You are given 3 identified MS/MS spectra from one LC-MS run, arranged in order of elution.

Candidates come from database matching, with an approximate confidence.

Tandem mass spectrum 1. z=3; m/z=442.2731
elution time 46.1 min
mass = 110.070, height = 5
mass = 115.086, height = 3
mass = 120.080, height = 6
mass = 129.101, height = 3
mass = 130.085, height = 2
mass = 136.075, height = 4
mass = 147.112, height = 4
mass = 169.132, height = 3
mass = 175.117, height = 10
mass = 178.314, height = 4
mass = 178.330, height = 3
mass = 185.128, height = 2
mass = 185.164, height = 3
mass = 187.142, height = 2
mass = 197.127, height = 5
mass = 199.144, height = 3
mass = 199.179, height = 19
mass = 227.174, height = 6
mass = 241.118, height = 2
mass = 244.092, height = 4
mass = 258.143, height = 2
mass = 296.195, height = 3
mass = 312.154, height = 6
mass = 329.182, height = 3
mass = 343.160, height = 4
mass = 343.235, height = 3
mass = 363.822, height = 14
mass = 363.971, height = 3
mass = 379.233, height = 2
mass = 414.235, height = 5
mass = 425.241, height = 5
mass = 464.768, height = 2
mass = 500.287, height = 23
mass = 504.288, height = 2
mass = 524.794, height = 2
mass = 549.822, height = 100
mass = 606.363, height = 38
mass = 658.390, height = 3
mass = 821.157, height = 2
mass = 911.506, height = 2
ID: ILVANRGEIAIR
Reliability: 95%
Lower-ranked matches: nothing close
Error: -0.9 ppm
Peak annotations:
mass = 110.070, height = 5, id = unassigned
mass = 115.086, height = 3, id = unassigned
mass = 120.080, height = 6, id = unassigned
mass = 129.101, height = 3, id = unassigned
mass = 130.085, height = 2, id = unassigned
mass = 136.075, height = 4, id = unassigned
mass = 147.112, height = 4, id = unassigned
mass = 169.132, height = 3, id = unassigned
mass = 175.117, height = 10, id = y1
mass = 178.314, height = 4, id = unassigned
mass = 178.330, height = 3, id = unassigned
mass = 185.128, height = 2, id = internal IA
mass = 185.164, height = 3, id = unassigned
mass = 187.142, height = 2, id = unassigned
mass = 197.127, height = 5, id = unassigned
mass = 199.144, height = 3, id = unassigned
mass = 199.179, height = 19, id = a2
mass = 227.174, height = 6, id = b2
mass = 241.118, height = 2, id = unassigned
mass = 244.092, height = 4, id = unassigned
mass = 258.143, height = 2, id = unassigned
mass = 296.195, height = 3, id = unassigned
mass = 312.154, height = 6, id = unassigned
mass = 329.182, height = 3, id = unassigned
mass = 343.160, height = 4, id = unassigned
mass = 343.235, height = 3, id = unassigned
mass = 363.822, height = 14, id = unassigned
mass = 363.971, height = 3, id = unassigned
mass = 379.233, height = 2, id = unassigned
mass = 414.235, height = 5, id = unassigned
mass = 425.241, height = 5, id = unassigned
mass = 464.768, height = 2, id = y8²⁺
mass = 500.287, height = 23, id = y9²⁺
mass = 504.288, height = 2, id = unassigned
mass = 524.794, height = 2, id = unassigned
mass = 549.822, height = 100, id = y10²⁺
mass = 606.363, height = 38, id = y11²⁺
mass = 658.390, height = 3, id = y6
mass = 821.157, height = 2, id = unassigned
mass = 911.506, height = 2, id = y8-NH3

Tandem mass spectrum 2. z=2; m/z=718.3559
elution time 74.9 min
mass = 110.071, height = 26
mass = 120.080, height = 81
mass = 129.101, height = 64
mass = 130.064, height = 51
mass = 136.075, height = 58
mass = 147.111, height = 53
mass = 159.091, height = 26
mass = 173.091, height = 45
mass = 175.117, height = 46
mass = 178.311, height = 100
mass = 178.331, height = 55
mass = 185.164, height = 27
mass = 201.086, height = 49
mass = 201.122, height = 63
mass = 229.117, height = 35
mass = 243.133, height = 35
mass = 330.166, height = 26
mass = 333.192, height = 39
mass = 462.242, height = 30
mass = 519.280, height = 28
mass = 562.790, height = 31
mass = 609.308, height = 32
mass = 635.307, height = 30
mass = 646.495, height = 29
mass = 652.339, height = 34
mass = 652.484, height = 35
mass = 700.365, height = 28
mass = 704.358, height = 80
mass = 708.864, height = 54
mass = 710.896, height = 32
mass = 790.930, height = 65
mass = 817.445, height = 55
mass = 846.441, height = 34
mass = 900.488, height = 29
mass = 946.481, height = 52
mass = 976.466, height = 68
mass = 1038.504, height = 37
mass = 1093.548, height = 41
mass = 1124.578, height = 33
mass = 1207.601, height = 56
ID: DLGGFELSEEALR
Reliability: 95%
Lower-ranked matches: nothing close
Error: -1.3 ppm
Source protein: Cytoplasmic protein (FGENESH: predicted gene_5.595, A0A0K3CBQ8)
Peak annotations:
mass = 110.071, height = 26, id = unassigned
mass = 120.080, height = 81, id = immonium F
mass = 129.101, height = 64, id = unassigned
mass = 130.064, height = 51, id = unassigned
mass = 136.075, height = 58, id = unassigned
mass = 147.111, height = 53, id = unassigned
mass = 159.091, height = 26, id = unassigned
mass = 173.091, height = 45, id = unassigned
mass = 175.117, height = 46, id = y1
mass = 178.311, height = 100, id = unassigned
mass = 178.331, height = 55, id = unassigned
mass = 185.164, height = 27, id = unassigned
mass = 201.086, height = 49, id = unassigned
mass = 201.122, height = 63, id = a2
mass = 229.117, height = 35, id = b2
mass = 243.133, height = 35, id = unassigned
mass = 330.166, height = 26, id = internal ELS
mass = 333.192, height = 39, id = unassigned
mass = 462.242, height = 30, id = unassigned
mass = 519.280, height = 28, id = unassigned
mass = 562.790, height = 31, id = unassigned
mass = 609.308, height = 32, id = unassigned
mass = 635.307, height = 30, id = unassigned
mass = 646.495, height = 29, id = unassigned
mass = 652.339, height = 34, id = y12-NH3²⁺
mass = 652.484, height = 35, id = unassigned
mass = 700.365, height = 28, id = unassigned
mass = 704.358, height = 80, id = y6
mass = 708.864, height = 54, id = unassigned
mass = 710.896, height = 32, id = unassigned
mass = 790.930, height = 65, id = unassigned
mass = 817.445, height = 55, id = y7
mass = 846.441, height = 34, id = unassigned
mass = 900.488, height = 29, id = unassigned
mass = 946.481, height = 52, id = y8
mass = 976.466, height = 68, id = unassigned
mass = 1038.504, height = 37, id = unassigned
mass = 1093.548, height = 41, id = y9
mass = 1124.578, height = 33, id = unassigned
mass = 1207.601, height = 56, id = y11

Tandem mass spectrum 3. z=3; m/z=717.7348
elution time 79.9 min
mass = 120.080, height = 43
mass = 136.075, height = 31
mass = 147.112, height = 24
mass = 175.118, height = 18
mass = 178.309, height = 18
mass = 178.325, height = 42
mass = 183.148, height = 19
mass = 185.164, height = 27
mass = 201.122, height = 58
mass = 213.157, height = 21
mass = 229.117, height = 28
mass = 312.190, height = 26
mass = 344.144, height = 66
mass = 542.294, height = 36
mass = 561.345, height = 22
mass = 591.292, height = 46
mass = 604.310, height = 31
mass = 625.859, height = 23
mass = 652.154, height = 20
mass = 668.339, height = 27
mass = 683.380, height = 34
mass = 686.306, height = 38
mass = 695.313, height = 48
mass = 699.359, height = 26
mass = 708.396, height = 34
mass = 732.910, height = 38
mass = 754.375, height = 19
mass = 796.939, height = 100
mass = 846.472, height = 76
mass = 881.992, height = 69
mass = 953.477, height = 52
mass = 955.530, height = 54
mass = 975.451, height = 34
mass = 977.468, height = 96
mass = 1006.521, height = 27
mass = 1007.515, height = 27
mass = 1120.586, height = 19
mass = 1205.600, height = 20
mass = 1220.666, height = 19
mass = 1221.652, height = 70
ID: AGIFAVQVDEPAIREGLPLR
Reliability: 90%
Lower-ranked matches: nothing close
Error: -1.0 ppm
Peak annotations:
mass = 120.080, height = 43, id = immonium F
mass = 136.075, height = 31, id = unassigned
mass = 147.112, height = 24, id = unassigned
mass = 175.118, height = 18, id = y1
mass = 178.309, height = 18, id = unassigned
mass = 178.325, height = 42, id = unassigned
mass = 183.148, height = 19, id = unassigned
mass = 185.164, height = 27, id = unassigned
mass = 201.122, height = 58, id = unassigned
mass = 213.157, height = 21, id = unassigned
mass = 229.117, height = 28, id = unassigned
mass = 312.190, height = 26, id = unassigned
mass = 344.144, height = 66, id = internal VDE
mass = 542.294, height = 36, id = unassigned
mass = 561.345, height = 22, id = y10²⁺
mass = 591.292, height = 46, id = unassigned
mass = 604.310, height = 31, id = unassigned
mass = 625.859, height = 23, id = y11²⁺
mass = 652.154, height = 20, id = unassigned
mass = 668.339, height = 27, id = unassigned
mass = 683.380, height = 34, id = y12²⁺
mass = 686.306, height = 38, id = unassigned
mass = 695.313, height = 48, id = unassigned
mass = 699.359, height = 26, id = unassigned
mass = 708.396, height = 34, id = unassigned
mass = 732.910, height = 38, id = y13²⁺
mass = 754.375, height = 19, id = unassigned
mass = 796.939, height = 100, id = y14²⁺
mass = 846.472, height = 76, id = y15²⁺
mass = 881.992, height = 69, id = y16²⁺
mass = 953.477, height = 52, id = unassigned
mass = 955.530, height = 54, id = y17²⁺
mass = 975.451, height = 34, id = unassigned
mass = 977.468, height = 96, id = unassigned
mass = 1006.521, height = 27, id = unassigned
mass = 1007.515, height = 27, id = unassigned
mass = 1120.586, height = 19, id = unassigned
mass = 1205.600, height = 20, id = unassigned
mass = 1220.666, height = 19, id = unassigned
mass = 1221.652, height = 70, id = unassigned

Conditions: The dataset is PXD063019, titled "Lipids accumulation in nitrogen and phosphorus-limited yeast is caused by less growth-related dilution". The study covers Yarrowia lipolytica and Rhodotorula toruloides. Experimental condition: strain: IFO0880; material: cells; method: label-free data-dependent acquisition, Orbitrap Fusion Lumos. Proteins were digested with trypsin. MS/MS fragmentation: HCD.